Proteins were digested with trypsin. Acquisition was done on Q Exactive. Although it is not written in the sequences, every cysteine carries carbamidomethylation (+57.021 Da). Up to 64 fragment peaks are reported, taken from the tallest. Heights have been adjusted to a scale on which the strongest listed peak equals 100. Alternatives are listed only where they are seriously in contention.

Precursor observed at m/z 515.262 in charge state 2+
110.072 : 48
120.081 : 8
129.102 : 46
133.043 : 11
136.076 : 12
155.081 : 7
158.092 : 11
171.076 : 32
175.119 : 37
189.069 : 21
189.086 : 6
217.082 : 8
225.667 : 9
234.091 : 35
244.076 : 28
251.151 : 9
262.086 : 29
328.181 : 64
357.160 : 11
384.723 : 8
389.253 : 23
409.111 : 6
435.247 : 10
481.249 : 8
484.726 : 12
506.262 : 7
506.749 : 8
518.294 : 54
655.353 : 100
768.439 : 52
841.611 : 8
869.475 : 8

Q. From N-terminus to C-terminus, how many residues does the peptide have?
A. Residues: 8.

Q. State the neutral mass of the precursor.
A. 1028.509 Da, from (m/z − 1.00728) × 2.

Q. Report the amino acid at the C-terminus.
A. That is arginine (R).

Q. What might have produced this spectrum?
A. CTLHETIR (99%)

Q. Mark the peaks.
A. 175.119 is y(1)+ | 389.253 is y(3)+ | 518.294 is y(4)+ | 655.353 is y(5)+ | 328.181 is y(5)++ | 768.439 is y(6)+ | 384.723 is y(6)++ | 435.247 is y(7)++ | 262.086 is b(2)+ | 158.092 is y(1)-NH3+ | 244.076 is b(2)-H2O+ | 357.160 is b(3)-H2O+ | 133.043 is a(1)+ | 234.091 is a(2)+ | 506.262 is parent-H2O++ | 506.749 is parent-NH3++ | 251.151 is int. LH | 110.072 is H immonium

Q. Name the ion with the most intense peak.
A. m/z 655.353 is identified as y(5)+, representing the last 5 residues (HETIR), charge 1+.

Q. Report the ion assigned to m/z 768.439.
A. The m/z 768.439 peak is y(6)+, meaning the last 6 residues (LHETIR), charge 1+.